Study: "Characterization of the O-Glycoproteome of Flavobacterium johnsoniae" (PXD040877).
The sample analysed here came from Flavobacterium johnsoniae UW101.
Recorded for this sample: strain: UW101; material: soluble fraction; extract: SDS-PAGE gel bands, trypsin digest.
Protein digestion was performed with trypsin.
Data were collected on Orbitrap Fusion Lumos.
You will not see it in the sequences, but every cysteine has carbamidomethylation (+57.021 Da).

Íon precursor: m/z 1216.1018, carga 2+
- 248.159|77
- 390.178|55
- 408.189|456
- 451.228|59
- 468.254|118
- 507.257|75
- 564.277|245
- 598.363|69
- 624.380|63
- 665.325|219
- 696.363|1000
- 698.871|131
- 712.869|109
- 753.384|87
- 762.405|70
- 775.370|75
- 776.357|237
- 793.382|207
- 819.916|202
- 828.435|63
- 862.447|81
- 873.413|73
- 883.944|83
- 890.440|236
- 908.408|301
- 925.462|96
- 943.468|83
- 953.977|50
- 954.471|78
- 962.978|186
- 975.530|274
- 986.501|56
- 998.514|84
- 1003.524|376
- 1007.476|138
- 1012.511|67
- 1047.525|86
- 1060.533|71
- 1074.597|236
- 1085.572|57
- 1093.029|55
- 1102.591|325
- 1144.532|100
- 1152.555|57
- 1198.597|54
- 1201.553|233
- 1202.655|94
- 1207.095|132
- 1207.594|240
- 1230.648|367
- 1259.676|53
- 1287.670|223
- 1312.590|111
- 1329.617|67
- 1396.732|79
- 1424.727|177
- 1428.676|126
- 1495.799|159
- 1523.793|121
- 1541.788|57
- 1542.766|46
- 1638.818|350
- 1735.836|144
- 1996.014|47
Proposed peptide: (+26)-LGDRLDGHIVQGHVDQTGVCTK (prob. 90%)
PTMs: an acetaldehyde adduct on the N-terminus
Theoretical neutral mass: 2430.2074 Da
Share of listed intensity explained: 91%
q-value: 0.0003
Protein: Riboflavin synthase (Fjoh_0650, A5FM93)
Measured neutral mass: 2430.189 Da
Residues the ladder does not order: L1-D3, L5-D6, T21-K22
Interpreted peaks: y2 +TK 248.159, y3 +C 408.189, y4 +V 507.257, y5 +G 564.277, y6 +T 665.325, y7 +Q 793.382, y8 +D 908.408, y9 +V 1007.476, y10 +H 1144.532, y11 +G 1201.553, y12 +Q 1329.617, y13 +V 1428.676, y16 +GHI 1735.836, y19^2 +RLD 1060.533, b4 468.254, b6 +LD 696.363, b7 +G 753.384, b8 +H 890.440, b9 +I 1003.524, b10 +V 1102.591, b11 +Q 1230.648, b12 +G 1287.670, b13 +H 1424.727, b13^2 712.869, b14 +V 1523.793, b14^2 762.405, b15 +D 1638.818, b15^2 819.916, b16^2 +Q 883.944, b18^2 +TG 962.978, b19^2 +V 1012.511, y3-18 390.178, y7-18 775.370, y7-17 776.357, y12-17 1312.590, b4-17 451.228, b8-17 873.413, b9-17 986.501, b10-17 1085.572, b17-18^2 925.462, b18-18^2 953.977, b18-17^2 954.471, a8 862.447, a9 975.530, a10 1074.597, a11 1202.655, a12 1259.676, a13 1396.732, a14 1495.799, precursor-18^2 1207.095, precursor-17^2 1207.594